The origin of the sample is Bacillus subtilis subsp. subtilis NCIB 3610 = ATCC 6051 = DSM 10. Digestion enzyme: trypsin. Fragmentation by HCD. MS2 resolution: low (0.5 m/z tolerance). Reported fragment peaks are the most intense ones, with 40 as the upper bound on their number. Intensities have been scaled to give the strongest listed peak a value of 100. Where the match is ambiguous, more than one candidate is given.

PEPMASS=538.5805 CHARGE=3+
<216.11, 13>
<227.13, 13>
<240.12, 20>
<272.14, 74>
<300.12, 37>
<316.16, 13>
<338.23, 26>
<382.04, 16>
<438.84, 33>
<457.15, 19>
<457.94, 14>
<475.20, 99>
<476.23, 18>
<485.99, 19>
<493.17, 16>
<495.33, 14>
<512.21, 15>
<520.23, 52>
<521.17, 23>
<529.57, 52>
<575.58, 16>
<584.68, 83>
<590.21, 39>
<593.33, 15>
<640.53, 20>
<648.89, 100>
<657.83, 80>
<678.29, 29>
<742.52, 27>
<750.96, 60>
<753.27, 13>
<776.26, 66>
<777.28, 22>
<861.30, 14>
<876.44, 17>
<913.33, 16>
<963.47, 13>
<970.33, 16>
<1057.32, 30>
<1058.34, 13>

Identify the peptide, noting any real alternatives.
1) LWEQSGHWDHYR (prob. 99%)

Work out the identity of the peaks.
mz,ion
338.23,y2
475.20,y3
590.21,y4
776.26,y5
913.33,y6
970.33,y7
485.99,y7++
1057.32,y8
529.57,y8++
593.33,y9++
657.83,y10++
438.84,y10+++
750.96,y11++
300.12,b2
648.89,y10-H2O++
272.14,a2
457.15,y6++ or y3-H2O
476.23,y3 13C
777.28,y5 13C
1058.34,y8 13C

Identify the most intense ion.
The m/z 648.89 peak is y10-H2O++, meaning the last 10 residues (EQSGHWDHYR), charge 2+ after loss of water.